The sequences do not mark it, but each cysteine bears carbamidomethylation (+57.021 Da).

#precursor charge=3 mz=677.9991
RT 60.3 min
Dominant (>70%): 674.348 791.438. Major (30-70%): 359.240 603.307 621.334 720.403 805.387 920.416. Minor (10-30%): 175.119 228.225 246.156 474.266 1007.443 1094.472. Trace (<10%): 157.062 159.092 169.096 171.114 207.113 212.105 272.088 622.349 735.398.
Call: ALDHALVAFSSDMAEDLAR
Conf.: confident, 99%
Modified residues: none | Formula: C87H138N24O30S | Monoisotopic mass: 2030.9731 Da | Precursor mass error: +1.1 ppm | Intensity explained: 88% | Backbone bonds with an ion: 13 of 18 | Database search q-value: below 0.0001 | From protein: Deoxyguanosinetriphosphate triphosphohydrolase-like protein (CCNA_02087, B8GX62) | Location: 290-308 | Taxon: Caulobacter vibrioides | Neutral mass: 2030.975 Da | Order not fixed by the main ion series: A1-L6
Identified fragments: 175.119 y1; 246.156 y2; 359.240 y3; 474.266 y4; 603.307 y5; 674.348 y6; 805.387 y7; 920.416 y8; 1007.443 y9; 1094.472 y10; 621.334 b6; 720.403 b7; 791.438 b8; 171.114 internal VA

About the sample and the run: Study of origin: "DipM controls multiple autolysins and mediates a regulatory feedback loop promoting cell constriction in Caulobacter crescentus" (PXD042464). Biological source: Caulobacter vibrioides. Conditions of this sample: strain: NA1000 derivative; material: cells; extract: anti-FLAG co-immunoprecipitation after formaldehyde crosslinking. The proteins had been digested by trypsin. Which instrument and fragmentation? Q Exactive Plus and HCD.